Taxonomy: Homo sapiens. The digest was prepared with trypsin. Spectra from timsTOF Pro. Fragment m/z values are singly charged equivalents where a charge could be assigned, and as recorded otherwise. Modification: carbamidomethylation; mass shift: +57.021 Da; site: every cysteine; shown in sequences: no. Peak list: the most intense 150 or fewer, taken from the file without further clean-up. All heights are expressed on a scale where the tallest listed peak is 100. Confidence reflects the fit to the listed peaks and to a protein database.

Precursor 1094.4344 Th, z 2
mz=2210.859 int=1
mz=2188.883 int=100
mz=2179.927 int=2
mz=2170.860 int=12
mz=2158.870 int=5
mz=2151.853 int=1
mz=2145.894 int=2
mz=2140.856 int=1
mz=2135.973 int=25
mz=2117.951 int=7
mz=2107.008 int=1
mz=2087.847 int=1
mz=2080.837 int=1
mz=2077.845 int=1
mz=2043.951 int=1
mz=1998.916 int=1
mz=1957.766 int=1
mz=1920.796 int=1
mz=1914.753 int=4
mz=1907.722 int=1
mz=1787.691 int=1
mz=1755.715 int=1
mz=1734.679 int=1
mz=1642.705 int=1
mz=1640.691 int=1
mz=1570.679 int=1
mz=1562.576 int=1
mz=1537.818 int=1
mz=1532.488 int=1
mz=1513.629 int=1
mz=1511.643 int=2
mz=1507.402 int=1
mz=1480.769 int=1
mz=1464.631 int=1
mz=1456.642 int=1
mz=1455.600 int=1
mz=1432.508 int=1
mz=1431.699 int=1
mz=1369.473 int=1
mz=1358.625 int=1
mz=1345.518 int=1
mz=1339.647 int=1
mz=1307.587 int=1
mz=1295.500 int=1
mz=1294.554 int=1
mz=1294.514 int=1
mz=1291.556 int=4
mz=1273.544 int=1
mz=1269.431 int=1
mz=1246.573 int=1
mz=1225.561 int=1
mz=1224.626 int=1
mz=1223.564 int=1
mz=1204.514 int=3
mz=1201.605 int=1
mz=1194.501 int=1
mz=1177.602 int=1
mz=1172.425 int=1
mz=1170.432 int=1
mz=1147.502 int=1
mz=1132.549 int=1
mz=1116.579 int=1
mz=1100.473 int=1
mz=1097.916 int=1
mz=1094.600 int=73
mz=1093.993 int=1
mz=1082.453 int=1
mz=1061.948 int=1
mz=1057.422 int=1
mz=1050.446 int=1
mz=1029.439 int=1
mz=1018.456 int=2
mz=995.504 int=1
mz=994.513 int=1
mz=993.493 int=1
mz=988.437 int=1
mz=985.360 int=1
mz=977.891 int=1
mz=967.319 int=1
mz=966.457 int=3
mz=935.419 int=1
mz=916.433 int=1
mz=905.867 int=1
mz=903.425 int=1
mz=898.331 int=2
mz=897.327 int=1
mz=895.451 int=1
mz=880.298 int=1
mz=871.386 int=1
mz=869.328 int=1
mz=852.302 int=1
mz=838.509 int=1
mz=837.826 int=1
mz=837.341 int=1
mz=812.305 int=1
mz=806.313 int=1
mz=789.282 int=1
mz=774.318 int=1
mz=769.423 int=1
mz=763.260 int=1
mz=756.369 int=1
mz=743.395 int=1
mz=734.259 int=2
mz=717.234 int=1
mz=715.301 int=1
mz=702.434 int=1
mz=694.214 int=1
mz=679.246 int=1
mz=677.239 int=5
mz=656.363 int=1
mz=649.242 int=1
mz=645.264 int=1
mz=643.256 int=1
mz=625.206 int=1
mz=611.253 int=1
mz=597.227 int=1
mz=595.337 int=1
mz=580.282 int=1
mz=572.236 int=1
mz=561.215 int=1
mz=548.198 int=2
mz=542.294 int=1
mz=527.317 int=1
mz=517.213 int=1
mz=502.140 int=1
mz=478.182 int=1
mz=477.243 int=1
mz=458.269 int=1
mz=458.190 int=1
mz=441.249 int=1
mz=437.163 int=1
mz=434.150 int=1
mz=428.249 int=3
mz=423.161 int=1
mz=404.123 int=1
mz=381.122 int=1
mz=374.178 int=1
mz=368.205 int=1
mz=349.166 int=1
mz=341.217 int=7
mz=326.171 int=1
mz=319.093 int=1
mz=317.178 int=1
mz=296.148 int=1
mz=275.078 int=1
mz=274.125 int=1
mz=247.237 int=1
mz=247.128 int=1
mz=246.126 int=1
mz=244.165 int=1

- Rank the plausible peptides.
  1) CICNEGYSGEDCSEVSPPK [99%]

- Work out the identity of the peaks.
  y_2 at 244.165, a_2 at 246.126, a_2 13C at 247.128, b_2 at 274.125, y_3 at 341.217, y_4 at 428.249, b_3 at 434.150, y_5 at 527.317, b_4 at 548.198, a_5 at 649.242, y_6 at 656.363, b_5 at 677.239, b_6-NH3 at 717.234, b_6 at 734.259, y_7 at 743.395, a_7 at 869.328, b_7-NH3 at 880.298, b_7 at 897.327, y_8 at 903.425, b_8-NH3 at 967.319, y_9 at 1018.456, y_10 at 1147.502, b_10 at 1170.432, y_11 at 1204.514, y_12-H2O at 1273.544, y_12 at 1291.556, y_14 at 1511.643, b_13 at 1532.488, y_15 at 1640.691, y_17 at 1914.753

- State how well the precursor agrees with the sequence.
  Since the calculated m/z is 1094.4350, the error works out to -0.6 ppm.

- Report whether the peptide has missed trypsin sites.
  Missed cleavages: none.